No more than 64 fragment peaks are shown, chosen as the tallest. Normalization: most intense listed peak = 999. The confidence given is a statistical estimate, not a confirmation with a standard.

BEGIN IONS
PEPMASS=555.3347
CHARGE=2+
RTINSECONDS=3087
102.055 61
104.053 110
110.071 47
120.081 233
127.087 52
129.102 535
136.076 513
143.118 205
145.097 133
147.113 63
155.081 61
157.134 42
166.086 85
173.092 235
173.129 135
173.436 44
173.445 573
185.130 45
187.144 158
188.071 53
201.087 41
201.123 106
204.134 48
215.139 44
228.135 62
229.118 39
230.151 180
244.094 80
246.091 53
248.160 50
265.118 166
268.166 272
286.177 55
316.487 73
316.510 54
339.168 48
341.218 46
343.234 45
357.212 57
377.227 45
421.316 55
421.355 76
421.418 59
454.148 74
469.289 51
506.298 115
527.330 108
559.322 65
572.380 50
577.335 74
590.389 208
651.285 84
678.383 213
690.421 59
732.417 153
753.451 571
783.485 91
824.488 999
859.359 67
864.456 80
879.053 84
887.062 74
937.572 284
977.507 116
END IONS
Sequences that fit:
- ATLAYTKLTK: 0.99
Modified residues: none
Mass error: +5.1 ppm
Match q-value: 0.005
From protein: Dedicator of cytokinesis protein 1 (DOCK1, Q14185)
Protein positions: 708-717
Peak labels: 129.102 y1-H2O, 136.076 imm Y, 145.097 a2, 147.113 y1, 155.081 b2-H2O, 157.134 internal LA-CO, 173.092 b2, 185.130 internal LA, 187.144 internal TL-CO, 215.139 internal TL, 230.151 y2-H2O, 248.160 y2, 265.118 internal YT, 268.166 b3-H2O, 286.177 b3, 343.234 y3-H2O, 357.212 b4, 377.227 y6²⁺, 469.289 y8²⁺, 506.298 internal YTKL, 572.380 y5-H2O, 590.389 y5, 753.451 y6, 824.488 y7, 937.572 y8

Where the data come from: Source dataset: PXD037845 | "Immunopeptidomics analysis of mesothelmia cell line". Taxonomy: Homo sapiens. The peptides were measured without protease digestion. MS/MS acquired on Orbitrap Fusion.